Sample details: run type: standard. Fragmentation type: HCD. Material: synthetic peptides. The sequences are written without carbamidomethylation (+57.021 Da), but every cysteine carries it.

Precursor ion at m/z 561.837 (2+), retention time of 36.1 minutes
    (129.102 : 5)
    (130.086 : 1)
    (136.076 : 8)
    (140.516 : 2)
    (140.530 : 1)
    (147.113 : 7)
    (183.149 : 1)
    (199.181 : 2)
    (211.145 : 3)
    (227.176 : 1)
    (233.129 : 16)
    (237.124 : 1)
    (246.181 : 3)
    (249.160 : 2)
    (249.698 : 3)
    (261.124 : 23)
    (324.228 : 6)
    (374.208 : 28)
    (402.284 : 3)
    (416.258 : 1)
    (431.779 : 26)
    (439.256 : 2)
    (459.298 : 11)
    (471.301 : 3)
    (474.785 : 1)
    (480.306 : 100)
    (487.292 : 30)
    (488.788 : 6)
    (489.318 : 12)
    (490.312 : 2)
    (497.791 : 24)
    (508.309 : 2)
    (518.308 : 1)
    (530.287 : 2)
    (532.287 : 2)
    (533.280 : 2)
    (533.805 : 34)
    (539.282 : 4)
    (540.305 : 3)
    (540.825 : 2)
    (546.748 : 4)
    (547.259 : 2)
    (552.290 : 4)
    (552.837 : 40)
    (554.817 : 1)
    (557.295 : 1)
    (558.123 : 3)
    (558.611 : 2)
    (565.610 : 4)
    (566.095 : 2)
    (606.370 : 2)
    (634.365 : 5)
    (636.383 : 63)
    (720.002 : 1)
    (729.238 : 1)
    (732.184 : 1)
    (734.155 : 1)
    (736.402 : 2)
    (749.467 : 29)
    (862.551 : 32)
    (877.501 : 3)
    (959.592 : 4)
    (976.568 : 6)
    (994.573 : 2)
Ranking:
1. YPLIFSRVK (99%)
Elemental formula: C55H87N13O12
Measured neutral mass: 1121.659 Da
Residues whose order the peaks leave open: none
What each peak is:
480.306 y8(2+)
636.383 y5
552.837 precursor-H2O(2+)
862.551 y7
487.292 b4
749.467 y6
374.208 b3
431.779 y7(2+)
261.124 b2
233.129 a2
489.318 y4
459.298 a4
136.076 imm. Y
147.113 y1
488.788 b8(2+)
976.568 b8
324.228 internal PLI
634.365 b5
129.102 y1-H2O
402.284 y3
877.501 b7
211.145 internal PL
471.301 y4-H2O
246.181 y2
606.370 a5
199.181 internal LI-CO
227.176 internal LI
183.149 internal PL-CO
130.086 y1-NH3